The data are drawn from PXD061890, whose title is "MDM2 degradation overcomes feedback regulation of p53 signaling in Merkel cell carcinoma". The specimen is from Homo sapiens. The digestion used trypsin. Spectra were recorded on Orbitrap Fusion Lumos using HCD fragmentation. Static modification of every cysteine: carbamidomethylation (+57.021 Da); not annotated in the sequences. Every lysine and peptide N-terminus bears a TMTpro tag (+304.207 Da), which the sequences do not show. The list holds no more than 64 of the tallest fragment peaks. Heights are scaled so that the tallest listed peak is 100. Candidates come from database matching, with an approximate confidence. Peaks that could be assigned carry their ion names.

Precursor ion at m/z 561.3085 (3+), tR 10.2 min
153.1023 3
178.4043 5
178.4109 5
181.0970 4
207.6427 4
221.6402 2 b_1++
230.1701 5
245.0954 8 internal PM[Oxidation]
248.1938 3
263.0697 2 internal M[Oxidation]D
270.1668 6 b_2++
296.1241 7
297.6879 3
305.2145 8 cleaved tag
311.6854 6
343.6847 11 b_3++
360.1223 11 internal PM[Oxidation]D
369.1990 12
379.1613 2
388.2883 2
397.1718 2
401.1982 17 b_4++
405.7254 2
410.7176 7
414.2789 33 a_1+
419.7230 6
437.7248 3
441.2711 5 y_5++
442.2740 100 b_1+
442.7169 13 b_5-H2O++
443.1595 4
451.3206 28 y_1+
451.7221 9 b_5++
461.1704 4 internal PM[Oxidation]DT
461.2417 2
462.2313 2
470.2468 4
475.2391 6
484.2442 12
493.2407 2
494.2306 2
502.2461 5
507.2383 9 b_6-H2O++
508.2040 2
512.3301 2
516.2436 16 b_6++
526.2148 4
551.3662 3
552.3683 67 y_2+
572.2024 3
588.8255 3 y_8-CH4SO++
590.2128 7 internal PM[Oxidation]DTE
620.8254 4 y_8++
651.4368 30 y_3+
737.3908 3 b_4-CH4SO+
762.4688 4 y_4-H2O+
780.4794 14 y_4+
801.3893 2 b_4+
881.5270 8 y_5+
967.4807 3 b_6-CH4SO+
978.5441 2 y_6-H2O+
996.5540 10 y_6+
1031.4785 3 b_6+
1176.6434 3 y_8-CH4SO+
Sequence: HPM[Oxidation]DTEVTK
Estimated probability: 99%
Modifications: oxidation on M3; Molecular formula: C60[13C]14H122N14[15N]4O23S; Error: +2.1 ppm; Share of listed intensity explained: 77%; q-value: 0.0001; Protein match: AP-2 complex subunit alpha-2 (AP2A2, O94973); Protein's organism: Homo sapiens; Observed mass: 1680.904 Da; Order not fixed by the main ion series: none